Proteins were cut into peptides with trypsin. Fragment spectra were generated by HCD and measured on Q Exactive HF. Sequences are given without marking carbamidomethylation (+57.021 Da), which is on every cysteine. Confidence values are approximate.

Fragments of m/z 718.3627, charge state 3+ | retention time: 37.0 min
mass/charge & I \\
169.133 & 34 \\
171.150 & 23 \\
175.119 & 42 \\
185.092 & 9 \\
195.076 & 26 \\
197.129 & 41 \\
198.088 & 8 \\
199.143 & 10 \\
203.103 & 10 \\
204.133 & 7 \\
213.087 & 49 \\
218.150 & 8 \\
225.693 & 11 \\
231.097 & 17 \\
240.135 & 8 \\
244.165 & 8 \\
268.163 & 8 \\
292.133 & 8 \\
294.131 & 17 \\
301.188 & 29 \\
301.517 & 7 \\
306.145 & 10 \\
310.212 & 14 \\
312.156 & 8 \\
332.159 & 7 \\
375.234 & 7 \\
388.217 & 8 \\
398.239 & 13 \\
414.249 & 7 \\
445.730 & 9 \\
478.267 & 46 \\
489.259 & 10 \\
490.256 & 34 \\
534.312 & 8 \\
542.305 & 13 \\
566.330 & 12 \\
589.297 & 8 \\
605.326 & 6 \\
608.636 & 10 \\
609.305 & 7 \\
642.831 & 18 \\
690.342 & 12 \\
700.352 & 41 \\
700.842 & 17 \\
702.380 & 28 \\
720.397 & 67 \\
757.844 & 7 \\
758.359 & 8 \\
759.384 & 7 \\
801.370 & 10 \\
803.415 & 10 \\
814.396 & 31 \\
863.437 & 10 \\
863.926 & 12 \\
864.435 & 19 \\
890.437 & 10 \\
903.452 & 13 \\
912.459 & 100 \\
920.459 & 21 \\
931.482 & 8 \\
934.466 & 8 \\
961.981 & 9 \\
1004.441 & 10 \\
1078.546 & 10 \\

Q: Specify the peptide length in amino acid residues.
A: Residues: 19.

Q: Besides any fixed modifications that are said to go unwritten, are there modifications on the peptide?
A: No, none.

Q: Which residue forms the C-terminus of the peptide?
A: R, arginine.

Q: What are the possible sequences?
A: ETVPVLDDRGHMTPTEVTR - 99%

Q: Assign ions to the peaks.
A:
y1: 175.119
a2: 203.103
b2-H2O: 213.087
b2: 231.097
PVL internal: 310.212
b3-H2O: 312.156
y3: 375.234
y5: 605.326
y16^3: 608.636
y11^2: 642.831
y12^2: 700.352
y6: 702.380
y13^2: 757.844
y7: 803.415
y14^2: 814.396
y15^2: 863.926
y16-H2O^2: 903.452
y16^2: 912.459
y8: 934.466
y17^2: 961.981